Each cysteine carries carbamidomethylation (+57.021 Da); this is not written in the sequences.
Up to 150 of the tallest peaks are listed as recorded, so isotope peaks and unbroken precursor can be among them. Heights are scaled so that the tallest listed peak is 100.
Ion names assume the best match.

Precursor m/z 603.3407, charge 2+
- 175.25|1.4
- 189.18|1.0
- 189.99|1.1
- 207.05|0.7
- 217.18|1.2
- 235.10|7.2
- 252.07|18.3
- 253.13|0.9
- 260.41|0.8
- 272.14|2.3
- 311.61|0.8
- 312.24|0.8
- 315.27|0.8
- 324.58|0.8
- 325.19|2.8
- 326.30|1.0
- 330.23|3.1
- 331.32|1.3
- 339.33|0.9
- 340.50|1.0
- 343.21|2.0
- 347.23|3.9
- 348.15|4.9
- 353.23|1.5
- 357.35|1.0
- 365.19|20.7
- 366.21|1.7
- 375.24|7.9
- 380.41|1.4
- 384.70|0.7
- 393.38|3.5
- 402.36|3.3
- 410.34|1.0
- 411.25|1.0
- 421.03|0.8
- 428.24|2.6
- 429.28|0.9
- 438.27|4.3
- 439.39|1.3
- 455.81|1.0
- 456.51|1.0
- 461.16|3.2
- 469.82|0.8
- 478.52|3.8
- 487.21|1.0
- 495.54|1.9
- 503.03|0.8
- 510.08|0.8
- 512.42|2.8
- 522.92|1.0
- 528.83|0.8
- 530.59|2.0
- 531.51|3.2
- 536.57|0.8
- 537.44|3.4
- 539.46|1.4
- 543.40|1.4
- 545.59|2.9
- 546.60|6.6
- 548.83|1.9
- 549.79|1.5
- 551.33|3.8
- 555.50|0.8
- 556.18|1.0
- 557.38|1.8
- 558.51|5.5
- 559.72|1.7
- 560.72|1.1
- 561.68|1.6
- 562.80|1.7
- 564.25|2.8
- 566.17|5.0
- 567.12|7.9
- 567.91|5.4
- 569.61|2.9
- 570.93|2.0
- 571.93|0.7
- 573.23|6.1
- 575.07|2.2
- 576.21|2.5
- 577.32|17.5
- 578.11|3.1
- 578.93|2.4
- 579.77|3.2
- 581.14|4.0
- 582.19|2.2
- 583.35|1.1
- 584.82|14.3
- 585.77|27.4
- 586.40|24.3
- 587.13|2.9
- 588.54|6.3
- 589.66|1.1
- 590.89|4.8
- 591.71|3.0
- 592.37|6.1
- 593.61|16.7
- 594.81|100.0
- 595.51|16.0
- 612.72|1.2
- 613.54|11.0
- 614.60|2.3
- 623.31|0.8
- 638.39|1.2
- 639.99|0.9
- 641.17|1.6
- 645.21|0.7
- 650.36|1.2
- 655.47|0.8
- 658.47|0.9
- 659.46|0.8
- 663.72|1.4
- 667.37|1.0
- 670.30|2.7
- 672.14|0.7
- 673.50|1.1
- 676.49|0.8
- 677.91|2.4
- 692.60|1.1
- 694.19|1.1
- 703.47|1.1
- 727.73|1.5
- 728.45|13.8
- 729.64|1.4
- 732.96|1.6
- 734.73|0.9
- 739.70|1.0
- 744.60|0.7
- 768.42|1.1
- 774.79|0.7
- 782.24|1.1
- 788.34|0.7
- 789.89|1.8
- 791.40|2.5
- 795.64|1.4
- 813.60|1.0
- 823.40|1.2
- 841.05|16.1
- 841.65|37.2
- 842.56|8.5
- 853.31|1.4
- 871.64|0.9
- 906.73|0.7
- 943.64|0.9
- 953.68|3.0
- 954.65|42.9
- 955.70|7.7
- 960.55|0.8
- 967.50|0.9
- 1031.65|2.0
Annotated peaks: 512.42 is y4, 613.54 is y5, 728.45 is y6, 841.65 is y7, 954.65 is y8, 252.07 is b2, 365.19 is b3, 593.61 is b5, 347.23 is b3-18, 348.15 is b3-17, 461.16 is b4-17, 594.81 is p-18^2, 366.21 is b3 M+1, 614.60 is y5 M+1, 729.64 is y6 M+1, 842.56 is y7 M+1, 955.70 is y8 M+1
Best match: NHIIDTLFAR(+6.02), 0.99
Molecular formula: C48[13C]6H86N16O15 | Theoretical neutral mass: 1204.6660 Da | Mass error: +0.7 ppm | Intensity explained: 45% | Bonds covered: 5 of 9 | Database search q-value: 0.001 | Source protein: Tyrosine-protein phosphatase 3 (PTP3, P40048) | Location: 780-789 | Protein's organism: Saccharomyces cerevisiae | Order not shown by the fragments: N1-H2, L7-R10

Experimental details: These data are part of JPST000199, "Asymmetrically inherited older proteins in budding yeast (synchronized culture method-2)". The specimen is from Saccharomyces cerevisiae. Virgin G1 cells cell-surface biotinylated, one synchronized cycle with stable-isotope amino acid labelling of new proteins; mothers and daughters separated; proteins fractionated (24 fractions) and analysed by LC-MS/MS on LTQ Orbitrap. Protease for the digest: trypsin. The experiment used LTQ Orbitrap as its mass spectrometer. Fragment m/z values are accurate only to about 0.5.